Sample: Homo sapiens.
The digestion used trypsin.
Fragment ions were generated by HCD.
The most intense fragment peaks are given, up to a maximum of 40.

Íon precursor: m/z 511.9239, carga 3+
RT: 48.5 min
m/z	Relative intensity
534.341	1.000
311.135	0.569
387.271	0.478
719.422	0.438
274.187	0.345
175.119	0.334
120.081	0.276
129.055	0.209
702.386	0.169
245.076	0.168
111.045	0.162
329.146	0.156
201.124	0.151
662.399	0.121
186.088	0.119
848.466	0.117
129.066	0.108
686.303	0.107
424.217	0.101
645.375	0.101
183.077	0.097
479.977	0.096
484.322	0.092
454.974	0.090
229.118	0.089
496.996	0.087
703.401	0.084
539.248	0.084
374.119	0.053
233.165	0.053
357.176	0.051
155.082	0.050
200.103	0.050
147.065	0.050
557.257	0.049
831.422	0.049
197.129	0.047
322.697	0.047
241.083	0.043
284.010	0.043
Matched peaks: [(175.119, "y1"), (274.187, "y2"), (387.271, "y3"), (534.341, "y4"), (662.399, "y5"), (719.422, "y6"), (848.466, "y7"), (329.146, "b3"), (557.257, "b5"), (686.303, "b6"), (645.375, "y5-NH3"), (183.077, "b2-H2O"), (311.135, "b3-H2O"), (424.217, "b4-H2O"), (539.248, "b5-H2O"), (186.088, "GQ internal"), (200.103, "AQ internal"), (201.124, "LD-CO internal"), (229.118, "LD internal"), (245.076, "DE internal"), (357.176, "QLD internal"), (374.119, "DEE internal"), (120.081, "imm. F")]
Leading candidate: EAQLDEEGQFLVR
Probability correct: 99%
Formula: C66H104N18O24; Matched intensity: 77%; Cleavages seen: 9 of 12; Protein: Guanylate cyclase soluble subunit beta-1 (GUCY1B1, Q02153); Residues: 28-40; Protein's organism: Homo sapiens; Observed mass: 1532.750 Da; Order not shown by the fragments: E1-Q3, L4-D5